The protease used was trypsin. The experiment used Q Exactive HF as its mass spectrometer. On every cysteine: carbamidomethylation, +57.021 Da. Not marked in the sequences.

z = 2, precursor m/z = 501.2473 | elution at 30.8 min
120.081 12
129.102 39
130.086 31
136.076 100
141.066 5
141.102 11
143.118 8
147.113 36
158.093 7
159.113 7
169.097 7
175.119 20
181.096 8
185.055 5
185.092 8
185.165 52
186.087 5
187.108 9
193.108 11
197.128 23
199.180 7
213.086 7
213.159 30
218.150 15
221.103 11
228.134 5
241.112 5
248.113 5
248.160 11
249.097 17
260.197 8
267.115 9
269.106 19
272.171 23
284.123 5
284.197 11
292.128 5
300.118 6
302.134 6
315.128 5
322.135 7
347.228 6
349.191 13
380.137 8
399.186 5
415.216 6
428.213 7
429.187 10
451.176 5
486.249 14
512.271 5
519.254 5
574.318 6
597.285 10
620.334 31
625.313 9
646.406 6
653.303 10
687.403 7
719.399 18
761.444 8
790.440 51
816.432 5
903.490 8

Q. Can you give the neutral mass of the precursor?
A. Multiplying (m/z − 1.00728) by 2 gives a neutral mass of 1000.480 Da.

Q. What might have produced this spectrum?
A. [Gln->pyro-Glu]-QLYQHMAK
Estimated probability: 99%

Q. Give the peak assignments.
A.
y1+ 147.113
y2+ 218.150
y3+ 349.191
y4+ 486.249
b5+ 653.303
y1-H2O+ 129.102
y1-NH3+ 130.086
y5-NH3+ 597.285
a2+ 197.128
a5+ 625.313
int. YQH 429.187
imm. Y 136.076
Probable co-eluting peptide: VIAVGTTSVR [z=2] - y1+ 175.119, b2+ 213.159, b3+ 284.197, y6+ 620.334, y7+ 719.399, y8+ 790.440